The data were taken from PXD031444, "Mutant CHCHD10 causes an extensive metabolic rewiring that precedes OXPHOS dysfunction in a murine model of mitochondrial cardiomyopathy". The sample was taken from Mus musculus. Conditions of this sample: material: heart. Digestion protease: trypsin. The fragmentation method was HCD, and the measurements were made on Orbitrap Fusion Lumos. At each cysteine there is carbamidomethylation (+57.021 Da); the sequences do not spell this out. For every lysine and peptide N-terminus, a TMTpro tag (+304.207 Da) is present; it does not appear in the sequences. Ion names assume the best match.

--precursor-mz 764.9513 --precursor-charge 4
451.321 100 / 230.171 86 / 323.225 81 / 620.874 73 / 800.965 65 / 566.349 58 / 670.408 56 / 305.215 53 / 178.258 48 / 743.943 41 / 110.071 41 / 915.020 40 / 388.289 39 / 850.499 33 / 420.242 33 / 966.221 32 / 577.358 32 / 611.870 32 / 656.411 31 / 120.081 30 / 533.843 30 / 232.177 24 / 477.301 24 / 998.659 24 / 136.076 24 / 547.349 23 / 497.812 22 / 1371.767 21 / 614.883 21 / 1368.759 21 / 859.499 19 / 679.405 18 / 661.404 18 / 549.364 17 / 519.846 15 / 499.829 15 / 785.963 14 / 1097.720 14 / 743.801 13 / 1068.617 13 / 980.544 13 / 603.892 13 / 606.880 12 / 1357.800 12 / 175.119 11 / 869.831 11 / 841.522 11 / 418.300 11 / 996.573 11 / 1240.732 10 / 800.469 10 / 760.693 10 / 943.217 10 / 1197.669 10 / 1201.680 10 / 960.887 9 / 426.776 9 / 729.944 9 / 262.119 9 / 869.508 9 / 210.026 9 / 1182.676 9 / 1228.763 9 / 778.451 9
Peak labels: {"451.321": "y1 +K", "566.349": "y2 +D", "998.659": "y3 +K", "499.829": "y3++", "1097.720": "y4 +V", "549.364": "y4++", "1228.763": "y5 +M", "614.883": "y5++", "1357.800": "y6 +E", "679.405": "y6++", "785.963": "y8++ +NV", "859.499": "y9++ +F", "420.242": "b1 +D", "426.776": "b2++ +K", "477.301": "b3++ +T", "533.843": "b4++ +L", "577.358": "b5++ +S", "1240.732": "b6 +S", "620.874": "b6++", "670.408": "b7++ +V", "743.943": "b8++ +F", "800.965": "b9++ +N", "850.499": "b10++ +V", "915.020": "b11++ +E", "980.544": "b12++ +M", "611.870": "b6-H2O++", "661.404": "b7-H2O++", "760.693": "prec-NH3++++", "262.119": "internal FN", "778.451": "internal MVKD", "120.081": "Imm-F", "305.215": "tag ion"}
Candidate: DKTLSSVFNVEMVKDK
P(correct): 99%
Modified residues: only the fixed ones | Molecular formula: C112[13C]28H234N24[15N]8O39S | Matched intensity: 57% | Protein match: ATP synthase mitochondrial F1 complex assembly factor 1 (Atpaf1, Q811I0) | Neutral mass: 3055.776 Da | Order not fixed by the main ion series: none